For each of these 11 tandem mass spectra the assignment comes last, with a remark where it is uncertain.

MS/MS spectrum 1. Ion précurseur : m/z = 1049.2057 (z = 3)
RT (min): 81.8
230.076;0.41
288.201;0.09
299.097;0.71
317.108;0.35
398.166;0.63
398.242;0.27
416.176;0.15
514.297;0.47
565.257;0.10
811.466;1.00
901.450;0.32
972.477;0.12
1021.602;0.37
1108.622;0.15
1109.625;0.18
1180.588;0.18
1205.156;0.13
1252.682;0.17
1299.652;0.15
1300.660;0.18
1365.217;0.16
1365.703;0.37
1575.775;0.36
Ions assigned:
288.20 y2+
514.30 y4+
811.47 y7+
1021.60 y9+
1108.62 y10+
1252.68 y12+
1575.78 y14+
230.08 b2+
317.11 b3+
416.18 b4+
972.48 y17-NH3++
1299.65 y23-NH3++
299.10 b3-H2O+
398.17 b4-H2O+
1109.63 y10+ iso1
Leading candidate: NDSVIQQLATIFTHC[+57.0215]YGSSPIPSIPEIR as its M+2 isotope
Estimated confidence: 0.85

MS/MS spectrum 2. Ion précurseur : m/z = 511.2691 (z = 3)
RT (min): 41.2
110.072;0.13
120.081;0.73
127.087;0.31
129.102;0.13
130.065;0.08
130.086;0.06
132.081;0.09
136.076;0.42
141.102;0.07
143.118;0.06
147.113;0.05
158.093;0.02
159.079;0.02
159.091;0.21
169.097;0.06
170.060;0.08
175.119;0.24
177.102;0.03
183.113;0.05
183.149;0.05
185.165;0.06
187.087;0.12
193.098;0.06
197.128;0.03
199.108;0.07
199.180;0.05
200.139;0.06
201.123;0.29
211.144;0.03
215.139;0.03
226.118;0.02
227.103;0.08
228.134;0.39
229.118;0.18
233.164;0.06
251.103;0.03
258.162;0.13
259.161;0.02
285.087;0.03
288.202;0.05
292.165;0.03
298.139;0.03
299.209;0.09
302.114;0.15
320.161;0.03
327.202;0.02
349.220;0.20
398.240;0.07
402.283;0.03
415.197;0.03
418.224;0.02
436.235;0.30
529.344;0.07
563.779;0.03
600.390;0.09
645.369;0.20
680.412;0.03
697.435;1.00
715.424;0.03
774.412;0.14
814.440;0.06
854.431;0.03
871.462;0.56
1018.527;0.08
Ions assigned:
175.12 y1+
402.28 y3+
645.37 y5+
774.41 y6+
871.46 y7+
436.24 y7++
1018.53 y8+
158.09 y1-NH3+
854.43 y7-NH3+
258.16 a2+
298.14 int. PEA
415.20 int. WDL
120.08 immonium F
159.09 immonium W
Leading candidate: VWDLFPEAD[+57.0215]KVR
Estimated confidence: 0.60
Also possible: VWDLFPEADK[+57.0215]VR (0.10)

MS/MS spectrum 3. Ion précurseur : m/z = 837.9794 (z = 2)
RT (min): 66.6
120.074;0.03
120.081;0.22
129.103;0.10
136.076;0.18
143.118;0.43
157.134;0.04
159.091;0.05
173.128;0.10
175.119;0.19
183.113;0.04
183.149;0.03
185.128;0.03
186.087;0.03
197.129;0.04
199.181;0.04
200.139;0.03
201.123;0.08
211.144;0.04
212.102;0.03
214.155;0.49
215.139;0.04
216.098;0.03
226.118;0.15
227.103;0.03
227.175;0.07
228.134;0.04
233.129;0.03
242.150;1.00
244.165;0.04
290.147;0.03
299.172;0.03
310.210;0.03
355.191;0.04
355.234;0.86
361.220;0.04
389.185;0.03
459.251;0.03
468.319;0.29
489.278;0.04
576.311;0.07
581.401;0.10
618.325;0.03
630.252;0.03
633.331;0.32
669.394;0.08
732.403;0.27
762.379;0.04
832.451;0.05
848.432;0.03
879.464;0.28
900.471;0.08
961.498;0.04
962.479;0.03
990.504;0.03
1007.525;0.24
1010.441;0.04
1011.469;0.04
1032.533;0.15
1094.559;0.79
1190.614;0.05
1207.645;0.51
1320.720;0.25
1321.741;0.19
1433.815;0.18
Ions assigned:
175.12 y1+
361.22 y3+
489.28 y4+
576.31 y5+
633.33 y6+
732.40 y7+
879.46 y8+
1007.53 y9+
1094.56 y10+
1207.65 y11+
1320.72 y12+
1433.82 y13+
242.15 b2+
355.23 b3+
468.32 b4+
581.40 b5+
990.50 y9-NH3+
1190.61 y11-NH3+
143.12 a1+
214.16 a2+
157.13 int. AL-CO
173.13 int. LS-CO
183.11 int. LS-H2O
185.13 int. AL
199.18 int. LL-CO
201.12 int. LS
216.10 int. SQ
227.18 int. LL
120.08 immonium F
Leading candidate: [+57.0215]-LALLLSQFVGSQSVR
Estimated confidence: 0.70

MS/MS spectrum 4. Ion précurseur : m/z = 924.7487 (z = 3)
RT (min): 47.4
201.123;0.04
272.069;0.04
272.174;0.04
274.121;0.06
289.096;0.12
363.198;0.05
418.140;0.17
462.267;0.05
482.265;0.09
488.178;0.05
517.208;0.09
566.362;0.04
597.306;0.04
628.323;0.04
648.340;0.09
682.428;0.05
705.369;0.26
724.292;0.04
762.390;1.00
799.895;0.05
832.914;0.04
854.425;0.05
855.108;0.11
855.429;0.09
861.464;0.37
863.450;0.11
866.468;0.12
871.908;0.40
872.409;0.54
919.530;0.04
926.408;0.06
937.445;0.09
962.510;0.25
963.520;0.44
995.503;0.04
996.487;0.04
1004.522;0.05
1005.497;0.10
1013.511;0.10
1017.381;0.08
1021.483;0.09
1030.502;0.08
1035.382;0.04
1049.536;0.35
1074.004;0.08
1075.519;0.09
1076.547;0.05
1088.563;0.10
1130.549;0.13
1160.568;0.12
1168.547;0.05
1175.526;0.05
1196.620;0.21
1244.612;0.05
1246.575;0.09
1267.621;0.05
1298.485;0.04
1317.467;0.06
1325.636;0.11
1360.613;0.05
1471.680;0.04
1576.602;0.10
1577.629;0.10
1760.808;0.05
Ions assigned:
363.20 y3+
462.27 y4+
648.34 y5+
705.37 y6+
762.39 y7+
861.46 y8+
962.51 y9+
1049.54 y10+
1196.62 y11+
1325.64 y12+
1168.55 y21++
1035.38 b9+
724.29 b13++
1576.60 b14+
1017.38 b9-H2O+
Leading candidate: ESGYC[+57.0215]TGHE[+14.0157]PDSLEFSTVGGWVSTR
Estimated confidence: 0.60
Also possible: E[+14.0157]SGYC[+57.0215]TGHEPDSLEFSTVGGWVSTR (0.20)

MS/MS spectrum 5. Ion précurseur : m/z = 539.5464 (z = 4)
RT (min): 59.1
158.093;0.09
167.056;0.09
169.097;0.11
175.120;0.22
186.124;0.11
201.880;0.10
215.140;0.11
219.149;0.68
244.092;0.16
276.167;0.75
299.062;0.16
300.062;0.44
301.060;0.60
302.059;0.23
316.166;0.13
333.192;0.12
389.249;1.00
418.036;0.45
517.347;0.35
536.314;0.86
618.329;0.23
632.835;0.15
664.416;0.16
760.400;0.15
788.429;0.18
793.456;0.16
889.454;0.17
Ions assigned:
175.12 y1+
276.17 y2+
389.25 y3+
536.31 y4+
186.12 b1+
333.19 b2+
618.33 b5+
788.43 b7+
158.09 y1-NH3+
316.17 b2-NH3+
215.14 int. LT
244.09 int. NE
Leading candidate: [+57.0215]-KFVADGIFKAELNEFLTR
Estimated confidence: 0.35

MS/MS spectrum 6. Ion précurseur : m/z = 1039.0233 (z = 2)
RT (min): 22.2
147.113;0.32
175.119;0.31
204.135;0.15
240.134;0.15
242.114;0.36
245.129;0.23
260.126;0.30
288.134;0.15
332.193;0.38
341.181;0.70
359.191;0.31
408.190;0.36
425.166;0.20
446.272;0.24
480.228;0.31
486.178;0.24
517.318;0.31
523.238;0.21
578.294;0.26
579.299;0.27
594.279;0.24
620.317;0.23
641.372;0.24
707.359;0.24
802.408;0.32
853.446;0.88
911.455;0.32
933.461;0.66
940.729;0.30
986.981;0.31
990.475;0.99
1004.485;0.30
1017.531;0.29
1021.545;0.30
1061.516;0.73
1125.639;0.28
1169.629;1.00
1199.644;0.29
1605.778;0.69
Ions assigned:
147.11 y1+
620.32 y6+
707.36 y7+
990.48 y9+
1061.52 y10+
1605.78 y15+
260.13 b3+
359.19 b4+
242.11 b3-H2O+
341.18 b4-H2O+
Leading candidate: TASVLSKDDVAPE[+57.0215]SGDTTVK
Estimated confidence: 0.25
Also possible: TASVLSK[+57.0215]DDVAPESGDTTVK (0.05)

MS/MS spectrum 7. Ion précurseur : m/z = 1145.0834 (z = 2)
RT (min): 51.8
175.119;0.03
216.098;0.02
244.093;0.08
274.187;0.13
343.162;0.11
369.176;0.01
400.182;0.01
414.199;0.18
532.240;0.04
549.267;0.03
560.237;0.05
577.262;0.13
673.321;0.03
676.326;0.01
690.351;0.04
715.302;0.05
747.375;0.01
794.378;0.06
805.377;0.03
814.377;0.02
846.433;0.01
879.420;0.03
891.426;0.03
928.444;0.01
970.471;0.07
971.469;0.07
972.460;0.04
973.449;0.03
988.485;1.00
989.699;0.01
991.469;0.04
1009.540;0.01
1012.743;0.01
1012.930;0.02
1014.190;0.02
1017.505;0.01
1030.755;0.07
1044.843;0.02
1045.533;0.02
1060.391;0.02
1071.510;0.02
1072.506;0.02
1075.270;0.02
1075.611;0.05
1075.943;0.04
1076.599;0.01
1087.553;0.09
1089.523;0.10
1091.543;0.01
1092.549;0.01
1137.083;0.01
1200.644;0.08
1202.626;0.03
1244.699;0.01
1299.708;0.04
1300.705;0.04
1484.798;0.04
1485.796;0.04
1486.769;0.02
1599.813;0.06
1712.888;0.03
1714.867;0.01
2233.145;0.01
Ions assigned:
175.12 y1+
274.19 y2+
794.38 y7+
891.43 y8+
988.49 y9+
1087.55 y10+
1200.64 y11+
1299.71 y12+
1484.80 y14+
1599.81 y15+
1712.89 y16+
244.09 b2+
343.16 b3+
414.20 b4+
577.26 b5+
690.35 b6+
805.38 b7+
1089.52 b10+
970.47 y9-H2O+
1071.51 b10-H2O+
216.10 a2+
549.27 a5+
400.18 int. DGQV
971.47 y9-H2O+ iso1
1072.51 b10-H2O+ iso1
1300.71 y12+ iso1
1485.80 y14+ iso1
Leading candidate: [+57.0215]-GEVAYIDGQVLVPPGYGQDVR
Estimated confidence: 0.55
Also possible: GE[+57.0215]VAYIDGQVLVPPGYGQDVR (0.15)

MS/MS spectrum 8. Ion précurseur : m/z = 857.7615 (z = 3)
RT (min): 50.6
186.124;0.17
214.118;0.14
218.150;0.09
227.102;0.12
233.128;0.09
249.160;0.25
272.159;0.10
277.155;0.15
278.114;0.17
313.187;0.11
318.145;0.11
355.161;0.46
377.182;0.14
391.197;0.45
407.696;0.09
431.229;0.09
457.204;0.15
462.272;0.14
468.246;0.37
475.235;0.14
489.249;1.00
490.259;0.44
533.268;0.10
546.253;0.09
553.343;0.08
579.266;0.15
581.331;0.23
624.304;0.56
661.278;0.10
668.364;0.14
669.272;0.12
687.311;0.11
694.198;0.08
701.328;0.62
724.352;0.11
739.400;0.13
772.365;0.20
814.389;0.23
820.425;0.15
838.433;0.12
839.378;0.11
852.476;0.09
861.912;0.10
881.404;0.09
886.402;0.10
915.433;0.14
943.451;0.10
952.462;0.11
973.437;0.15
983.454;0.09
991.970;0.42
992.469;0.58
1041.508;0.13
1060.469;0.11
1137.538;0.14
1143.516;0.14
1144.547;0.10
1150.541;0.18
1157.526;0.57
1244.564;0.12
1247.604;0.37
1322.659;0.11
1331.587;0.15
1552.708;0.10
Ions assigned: none
Leading candidate: unidentified

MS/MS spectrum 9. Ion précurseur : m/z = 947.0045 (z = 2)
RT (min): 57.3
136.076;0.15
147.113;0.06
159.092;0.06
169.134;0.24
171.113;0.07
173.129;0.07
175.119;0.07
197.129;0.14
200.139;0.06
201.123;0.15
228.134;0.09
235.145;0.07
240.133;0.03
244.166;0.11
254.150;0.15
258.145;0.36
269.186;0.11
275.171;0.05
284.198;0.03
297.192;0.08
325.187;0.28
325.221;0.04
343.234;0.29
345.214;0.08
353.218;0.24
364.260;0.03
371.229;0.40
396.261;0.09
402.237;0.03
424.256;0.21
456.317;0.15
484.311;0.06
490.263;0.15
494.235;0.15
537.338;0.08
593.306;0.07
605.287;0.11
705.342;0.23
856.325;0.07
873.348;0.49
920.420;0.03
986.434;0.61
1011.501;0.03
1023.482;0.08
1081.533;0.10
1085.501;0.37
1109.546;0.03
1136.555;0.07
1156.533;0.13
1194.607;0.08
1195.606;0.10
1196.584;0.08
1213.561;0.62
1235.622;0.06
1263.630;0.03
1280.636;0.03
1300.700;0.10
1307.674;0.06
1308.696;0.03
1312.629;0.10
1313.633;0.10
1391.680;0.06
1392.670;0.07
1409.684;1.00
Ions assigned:
147.11 y1+
244.17 y2+
345.21 y3+
1300.70 y12+
171.11 b2+
494.24 b4+
593.31 b5+
1023.48 b9+
1136.56 b10+
1235.62 b11+
Leading candidate: GLEH[+57.0215]VTVDDLVAEITPK
Estimated confidence: 0.20
Also possible: GLE[+57.0215]HVTVDDLVAEITPK (0.05); [+57.0215]-GLEHVTVDDLVAEITPK (0.05)

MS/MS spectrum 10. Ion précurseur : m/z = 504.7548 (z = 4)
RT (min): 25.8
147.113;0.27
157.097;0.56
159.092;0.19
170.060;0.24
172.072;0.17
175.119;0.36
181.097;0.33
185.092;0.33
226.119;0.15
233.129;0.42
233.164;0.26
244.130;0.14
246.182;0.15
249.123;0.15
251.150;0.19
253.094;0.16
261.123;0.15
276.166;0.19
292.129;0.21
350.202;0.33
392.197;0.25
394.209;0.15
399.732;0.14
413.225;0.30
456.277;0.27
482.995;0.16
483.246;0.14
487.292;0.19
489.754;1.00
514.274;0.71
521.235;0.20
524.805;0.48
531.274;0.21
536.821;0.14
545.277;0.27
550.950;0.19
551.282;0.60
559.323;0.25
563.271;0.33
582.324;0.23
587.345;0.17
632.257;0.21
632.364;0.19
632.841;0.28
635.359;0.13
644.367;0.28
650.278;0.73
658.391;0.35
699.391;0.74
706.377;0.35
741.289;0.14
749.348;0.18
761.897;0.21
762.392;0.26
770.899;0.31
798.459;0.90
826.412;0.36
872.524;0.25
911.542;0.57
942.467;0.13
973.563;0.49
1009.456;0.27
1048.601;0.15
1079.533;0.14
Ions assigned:
175.12 y1+
276.17 y2+
413.23 y3+
514.27 y4+
699.39 y5+
350.20 y5++
798.46 y6+
399.73 y6++
911.54 y7+
456.28 y7++
1048.60 y8+
524.81 y8++
582.32 y9++
632.84 y10++
706.38 y11++
770.90 y12++
483.00 y15++++
185.09 b2+
761.90 y12-H2O++
762.39 y12-NH3++
826.41 y13-NH3++
157.10 a2+
233.13 int. PY-CO
249.12 int. FT
251.15 int. HL
253.09 int. DH
261.12 int. PY
292.13 int. YQ
483.25 y15++++ iso1
Leading candidate: SPYQEFTDHLVK[+57.0215]THTR
Estimated confidence: 0.75

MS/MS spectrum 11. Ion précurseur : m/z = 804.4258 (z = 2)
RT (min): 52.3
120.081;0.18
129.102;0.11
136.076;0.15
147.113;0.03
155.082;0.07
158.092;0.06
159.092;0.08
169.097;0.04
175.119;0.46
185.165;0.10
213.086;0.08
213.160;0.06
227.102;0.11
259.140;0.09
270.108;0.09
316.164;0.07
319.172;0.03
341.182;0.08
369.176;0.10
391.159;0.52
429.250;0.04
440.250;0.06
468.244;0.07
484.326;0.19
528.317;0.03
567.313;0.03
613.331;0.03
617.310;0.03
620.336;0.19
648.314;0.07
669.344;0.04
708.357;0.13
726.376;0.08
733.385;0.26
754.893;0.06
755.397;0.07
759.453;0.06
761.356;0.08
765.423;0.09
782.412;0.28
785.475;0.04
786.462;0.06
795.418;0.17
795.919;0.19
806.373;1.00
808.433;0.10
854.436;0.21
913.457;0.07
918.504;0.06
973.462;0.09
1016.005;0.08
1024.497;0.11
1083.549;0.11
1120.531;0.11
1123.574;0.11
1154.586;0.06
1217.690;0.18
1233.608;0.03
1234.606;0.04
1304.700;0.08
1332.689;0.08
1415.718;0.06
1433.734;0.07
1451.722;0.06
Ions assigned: none
Leading candidate: no reliable match

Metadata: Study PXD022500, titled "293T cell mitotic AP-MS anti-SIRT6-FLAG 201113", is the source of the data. Taxon: Homo sapiens. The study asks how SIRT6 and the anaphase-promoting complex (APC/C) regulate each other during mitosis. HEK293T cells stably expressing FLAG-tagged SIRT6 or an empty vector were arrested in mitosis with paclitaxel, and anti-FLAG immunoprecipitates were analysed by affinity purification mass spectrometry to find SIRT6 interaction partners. Sample conditions: strain: HEK293T; material: cells; treatment: paclitaxel (mitotic arrest); time: mitosis; medium: DMEM with 10% fetal bovine serum; extract: anti-FLAG immunoprecipitation, in-gel digest. Proteins were proteolysed with trypsin. Recorded with HCD fragmentation (instrument: Q Exactive HF).